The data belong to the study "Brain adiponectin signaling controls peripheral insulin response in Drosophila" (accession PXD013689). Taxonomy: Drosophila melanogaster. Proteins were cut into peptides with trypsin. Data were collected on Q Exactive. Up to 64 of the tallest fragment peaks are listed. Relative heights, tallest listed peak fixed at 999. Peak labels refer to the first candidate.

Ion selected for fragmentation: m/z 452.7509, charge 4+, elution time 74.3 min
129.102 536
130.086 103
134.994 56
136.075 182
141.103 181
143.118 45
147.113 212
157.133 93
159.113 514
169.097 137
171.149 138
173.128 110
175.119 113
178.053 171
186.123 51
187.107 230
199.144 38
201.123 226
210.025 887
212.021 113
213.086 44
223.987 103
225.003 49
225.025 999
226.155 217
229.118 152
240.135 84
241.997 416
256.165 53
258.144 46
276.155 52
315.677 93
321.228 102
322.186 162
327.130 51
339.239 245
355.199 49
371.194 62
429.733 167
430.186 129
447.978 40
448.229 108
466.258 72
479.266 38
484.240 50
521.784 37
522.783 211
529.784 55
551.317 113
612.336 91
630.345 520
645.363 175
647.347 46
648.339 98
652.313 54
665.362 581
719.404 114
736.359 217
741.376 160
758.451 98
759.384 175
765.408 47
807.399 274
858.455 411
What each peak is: y(1) = 147.113, y(2) = 276.155, y(5) = 630.345, y(5) 2+ = 315.677, y(6) = 759.384, y(7) = 858.455, y(7) 2+ = 429.733, y(8) 2+ = 479.266, y(9) 2+ = 522.783, b(2) = 226.155, b(3) = 339.239, b(5) = 551.317, b(6) = 665.362, y(1)-H2O = 129.102, y(1)-NH3 = 130.086, y(2)-H2O = 258.144, y(5)-H2O = 612.336, y(6)-H2O = 741.376, y(6)-H2O 2+ = 371.194, b(3)-H2O = 321.228, b(6)-H2O = 647.347, b(6)-NH3 = 648.339, int PDN = 327.130, int EPK = 355.199, int EPKE = 484.240
Best match: KPLPDNVSVVEPKEEK
Confidence: 0.99
Chemical formula: C80H134N20O27
Theoretical neutral mass: 1806.9727 Da
Precursor mass error: +1.0 ppm
Cleavages seen: 11 of 15
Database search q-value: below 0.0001
Residues the ladder does not order: K1-P2, P4-D5, P12-E14